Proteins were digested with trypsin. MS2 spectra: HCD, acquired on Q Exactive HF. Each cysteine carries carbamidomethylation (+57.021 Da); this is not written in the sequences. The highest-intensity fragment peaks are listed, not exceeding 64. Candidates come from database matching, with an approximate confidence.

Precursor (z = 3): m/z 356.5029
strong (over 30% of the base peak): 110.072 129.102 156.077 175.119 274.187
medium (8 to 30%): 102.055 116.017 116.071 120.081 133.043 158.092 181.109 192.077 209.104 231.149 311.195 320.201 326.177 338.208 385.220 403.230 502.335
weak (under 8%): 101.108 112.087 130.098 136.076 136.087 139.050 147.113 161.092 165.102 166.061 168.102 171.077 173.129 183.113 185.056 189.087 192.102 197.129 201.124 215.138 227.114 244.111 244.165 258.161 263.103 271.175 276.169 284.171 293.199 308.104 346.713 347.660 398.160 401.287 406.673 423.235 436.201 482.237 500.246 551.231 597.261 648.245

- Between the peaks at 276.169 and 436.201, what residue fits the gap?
  The match is cysteine (C) with carbamidomethylation: gap 160.032, residue mass 160.031.

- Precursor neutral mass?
  1066.487 Da, from (m/z − 1.00728) × 3.

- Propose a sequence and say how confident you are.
  #1 KFCDNEVR | 0.99

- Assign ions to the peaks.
  101.108 (a1), 102.055 (immonium E), 112.087 (immonium R-NH3), 120.081 (immonium F), 133.043 (immonium C(cam)), 158.092 (y1-NH3), 175.119 (y1), 258.161 (b2-H2O), 274.187 (y2), 276.169 (b2), 385.220 (y3-H2O), 403.230 (y3), 436.201 (b3), 500.246 (y4-NH3), 551.231 (b4), 648.245 (b5-NH3)

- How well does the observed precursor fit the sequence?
  Computed m/z 356.5028, giving +0.3 ppm error.